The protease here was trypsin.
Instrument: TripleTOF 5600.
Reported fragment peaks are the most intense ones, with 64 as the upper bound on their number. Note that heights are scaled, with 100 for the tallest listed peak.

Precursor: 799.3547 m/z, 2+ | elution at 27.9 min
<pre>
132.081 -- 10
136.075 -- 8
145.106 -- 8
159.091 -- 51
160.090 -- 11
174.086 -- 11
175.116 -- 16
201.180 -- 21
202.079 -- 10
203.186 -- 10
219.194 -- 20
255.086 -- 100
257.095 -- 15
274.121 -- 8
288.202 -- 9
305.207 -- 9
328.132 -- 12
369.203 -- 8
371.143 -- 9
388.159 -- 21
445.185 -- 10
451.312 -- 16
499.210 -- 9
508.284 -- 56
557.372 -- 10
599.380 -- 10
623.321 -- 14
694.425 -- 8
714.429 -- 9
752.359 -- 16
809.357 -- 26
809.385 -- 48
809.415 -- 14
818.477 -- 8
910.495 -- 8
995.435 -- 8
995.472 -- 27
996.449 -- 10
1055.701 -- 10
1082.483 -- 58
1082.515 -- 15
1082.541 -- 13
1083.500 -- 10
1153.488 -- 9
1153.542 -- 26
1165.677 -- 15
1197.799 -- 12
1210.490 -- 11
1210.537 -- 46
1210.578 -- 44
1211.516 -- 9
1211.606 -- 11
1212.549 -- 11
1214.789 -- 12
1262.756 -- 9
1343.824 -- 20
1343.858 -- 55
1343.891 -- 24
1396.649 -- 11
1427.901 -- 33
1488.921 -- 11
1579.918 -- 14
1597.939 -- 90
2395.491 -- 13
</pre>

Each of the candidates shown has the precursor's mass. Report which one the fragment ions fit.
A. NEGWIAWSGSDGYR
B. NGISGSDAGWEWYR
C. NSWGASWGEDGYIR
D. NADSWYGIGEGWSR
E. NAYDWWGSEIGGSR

Best fit: C
Count the b and y ions that match: 1 for A, 2 for B, 14 for C, 2 for D and 1 for E.

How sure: high, 99%
Annotated peaks:
175.12 y1
288.20 y2
508.28 y4
623.32 y5
752.36 y6
809.39 y7
995.47 y8
1082.48 y9
1153.54 y10
1210.54 y11
1396.65 y12
202.08 b2
388.16 b3
445.19 b4
174.09 a2
136.08 Imm-Y
159.09 Imm-W